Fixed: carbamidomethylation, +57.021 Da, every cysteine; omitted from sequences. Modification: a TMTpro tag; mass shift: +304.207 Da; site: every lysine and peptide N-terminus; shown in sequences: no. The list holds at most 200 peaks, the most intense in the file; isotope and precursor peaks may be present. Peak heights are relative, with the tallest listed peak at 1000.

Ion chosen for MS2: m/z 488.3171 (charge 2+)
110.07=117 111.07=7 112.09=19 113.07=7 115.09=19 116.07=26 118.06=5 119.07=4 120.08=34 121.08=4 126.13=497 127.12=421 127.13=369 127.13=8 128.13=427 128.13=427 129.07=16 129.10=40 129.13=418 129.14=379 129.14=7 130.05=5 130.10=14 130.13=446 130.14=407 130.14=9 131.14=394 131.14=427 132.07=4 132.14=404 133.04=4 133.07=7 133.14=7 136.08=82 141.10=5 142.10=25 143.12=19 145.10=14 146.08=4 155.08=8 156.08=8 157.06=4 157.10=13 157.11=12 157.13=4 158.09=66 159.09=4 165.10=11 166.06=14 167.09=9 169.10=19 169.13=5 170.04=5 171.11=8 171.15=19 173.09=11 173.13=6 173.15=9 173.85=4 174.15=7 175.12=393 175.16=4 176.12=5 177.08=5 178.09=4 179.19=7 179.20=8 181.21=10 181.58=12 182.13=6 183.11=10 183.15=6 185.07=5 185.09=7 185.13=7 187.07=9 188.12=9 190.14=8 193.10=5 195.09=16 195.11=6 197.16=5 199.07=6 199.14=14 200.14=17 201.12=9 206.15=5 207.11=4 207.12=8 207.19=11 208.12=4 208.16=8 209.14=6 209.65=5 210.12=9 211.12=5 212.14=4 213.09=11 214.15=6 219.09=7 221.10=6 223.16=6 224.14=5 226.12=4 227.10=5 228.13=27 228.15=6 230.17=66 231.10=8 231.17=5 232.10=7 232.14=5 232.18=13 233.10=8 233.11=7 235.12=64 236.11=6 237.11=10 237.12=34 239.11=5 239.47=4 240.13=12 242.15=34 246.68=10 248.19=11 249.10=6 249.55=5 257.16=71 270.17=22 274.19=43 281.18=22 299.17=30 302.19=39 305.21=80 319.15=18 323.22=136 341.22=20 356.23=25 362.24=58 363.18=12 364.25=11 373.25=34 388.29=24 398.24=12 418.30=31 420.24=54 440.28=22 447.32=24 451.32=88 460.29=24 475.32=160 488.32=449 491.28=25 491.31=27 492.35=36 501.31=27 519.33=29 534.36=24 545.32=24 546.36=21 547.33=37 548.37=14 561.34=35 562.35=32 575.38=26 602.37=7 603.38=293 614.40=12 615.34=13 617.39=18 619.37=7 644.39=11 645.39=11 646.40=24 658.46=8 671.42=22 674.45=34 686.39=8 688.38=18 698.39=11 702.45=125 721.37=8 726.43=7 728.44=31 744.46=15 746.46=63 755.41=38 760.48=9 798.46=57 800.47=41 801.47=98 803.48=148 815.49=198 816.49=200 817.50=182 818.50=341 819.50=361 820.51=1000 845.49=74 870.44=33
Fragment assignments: 112.09 immonium R-NH3, 126.13 reporter, 127.12 reporter, 127.13 reporter, 127.13 reporter, 128.13 reporter, 128.13 reporter, 129.13 reporter, 129.14 reporter, 129.14 reporter, 130.13 reporter, 130.14 reporter, 130.14 reporter, 131.14 reporter, 131.14 reporter, 132.14 reporter, 133.14 reporter, 157.11 y1-H2O, 158.09 y1-NH3, 175.12 y1, 228.13 int(AGV), 242.15 int(LAG), 257.16 y2-NH3, 274.19 y2, 305.21 intact tag, 341.22 int(LAGV), 356.23 y3-NH3, 362.24 b1, 373.25 y3, 447.32 a2, 475.32 b2, 488.32 prec^2, 501.31 y5, 546.36 b3, 575.38 a4, 603.38 b4, 614.40 y6, 674.45 a5, 702.45 b5
Proposed peptide: GLAGVVR
P(correct): 99%
Mods: only the fixed ones
Formula: C37[13C]7H79N11[15N]2O11
Calculated monoisotopic mass: 974.6198 Da
Share of listed intensity explained: 58%
Bond coverage: 6 of 6
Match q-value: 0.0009
Species: Mus musculus
Precursor neutral mass: 974.620 Da
Residues whose order the peaks leave open: none

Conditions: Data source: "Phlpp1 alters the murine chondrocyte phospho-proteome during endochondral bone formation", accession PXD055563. This sample is of Mus musculus origin. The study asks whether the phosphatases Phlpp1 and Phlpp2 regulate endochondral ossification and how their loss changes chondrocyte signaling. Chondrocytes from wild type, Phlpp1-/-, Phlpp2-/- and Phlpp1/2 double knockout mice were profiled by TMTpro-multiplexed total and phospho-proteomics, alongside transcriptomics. Protease for the digest: trypsin. Spectrometer: Orbitrap Fusion Lumos.